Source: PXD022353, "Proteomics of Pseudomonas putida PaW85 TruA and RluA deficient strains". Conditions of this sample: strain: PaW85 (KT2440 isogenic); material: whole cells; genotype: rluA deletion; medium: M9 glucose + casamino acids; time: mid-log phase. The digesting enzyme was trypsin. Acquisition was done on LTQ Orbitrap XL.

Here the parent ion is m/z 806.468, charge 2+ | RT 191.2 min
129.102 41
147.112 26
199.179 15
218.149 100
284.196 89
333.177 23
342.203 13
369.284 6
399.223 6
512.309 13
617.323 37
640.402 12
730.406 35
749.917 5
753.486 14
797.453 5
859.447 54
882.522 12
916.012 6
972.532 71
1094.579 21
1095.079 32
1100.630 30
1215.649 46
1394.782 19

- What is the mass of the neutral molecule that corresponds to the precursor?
  A neutral mass of 1610.921 Da follows from (m/z − 1.00728) × 2.

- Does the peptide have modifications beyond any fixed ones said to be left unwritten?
  None.

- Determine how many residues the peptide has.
  15 amino acid residues.

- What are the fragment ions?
  147.112: y1 +K; 218.149: y2 +A; 333.177: y3 +D; 617.323: y6 +GNL; 730.406: y7 +L; 859.447: y8 +E; 972.532: y9 +L; 1100.630: y10 +K; 1215.649: y11 +D; 749.917: y14²⁺ +GLL; 284.196: b3 +LGL; 512.309: b5 +LD; 640.402: b6 +K; 753.486: b7 +L; 882.522: b8 +E; 1394.782: b13; 129.102: y1-H2O; 797.453: precursor-H2O²⁺; 342.203: internal LLD; 399.223: internal GLLD

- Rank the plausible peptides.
  LGLLDKLELGNLDAK - confident, 99%

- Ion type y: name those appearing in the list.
  y1, y2, y3, y6, y7, y8, y9, y10, y11 and y14.

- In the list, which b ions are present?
  b3, b5, b6, b7, b8 and b13.

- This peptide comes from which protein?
  GDP-mannose 4,6-dehydratase (gmd, Q88LX8), residues 215 to 229.